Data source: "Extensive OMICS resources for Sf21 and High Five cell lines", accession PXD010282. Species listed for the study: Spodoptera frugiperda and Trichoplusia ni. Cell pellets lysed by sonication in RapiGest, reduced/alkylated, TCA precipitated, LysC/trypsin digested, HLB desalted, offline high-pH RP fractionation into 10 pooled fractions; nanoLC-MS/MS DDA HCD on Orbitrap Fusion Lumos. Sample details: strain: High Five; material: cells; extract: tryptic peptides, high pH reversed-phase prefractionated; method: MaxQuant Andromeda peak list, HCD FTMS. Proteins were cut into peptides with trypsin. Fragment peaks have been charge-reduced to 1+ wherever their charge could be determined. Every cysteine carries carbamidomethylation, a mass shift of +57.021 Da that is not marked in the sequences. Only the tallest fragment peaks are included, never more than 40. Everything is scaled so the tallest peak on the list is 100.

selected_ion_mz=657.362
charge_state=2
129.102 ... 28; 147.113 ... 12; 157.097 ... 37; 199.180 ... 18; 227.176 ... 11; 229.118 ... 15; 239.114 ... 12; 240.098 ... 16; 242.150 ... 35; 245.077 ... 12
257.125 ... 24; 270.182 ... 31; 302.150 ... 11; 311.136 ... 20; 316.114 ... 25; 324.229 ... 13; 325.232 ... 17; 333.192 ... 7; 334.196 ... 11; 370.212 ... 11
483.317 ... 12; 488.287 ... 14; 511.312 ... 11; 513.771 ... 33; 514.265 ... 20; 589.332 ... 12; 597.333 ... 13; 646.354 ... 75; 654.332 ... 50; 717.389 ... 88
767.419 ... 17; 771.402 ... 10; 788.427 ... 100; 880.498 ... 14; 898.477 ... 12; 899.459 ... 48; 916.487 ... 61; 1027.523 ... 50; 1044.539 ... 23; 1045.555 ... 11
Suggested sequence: [+43.0058]-LIQQAAGTNNLK
Assignment confidence: highly likely
PTMs: carbamylation on the N-terminus
Chemical formula: C55H96N18O19
Bonds covered: 9 of 11
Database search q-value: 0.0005
Observed mass: 1312.709 Da
Residues the ladder does not order: N9-L11
Fragment matches:
- a1, 129.102
- y1, 147.113
- b1, 157.097
- internal IQ, 242.150
- internal QQ, 257.125
- b2, 270.182
- internal IQQ, 370.212
- y4, 488.287
- y10-H2O^2+, 513.771
- y10-NH3^2+, 514.265
- y5, 589.332
- b5, 597.333
- y6, 646.354
- y7, 717.389
- y8-NH3, 771.402
- y8, 788.427
- y9-H2O, 898.477
- y9-NH3, 899.459
- y9, 916.487
- y10-NH3, 1027.523
- y10, 1044.539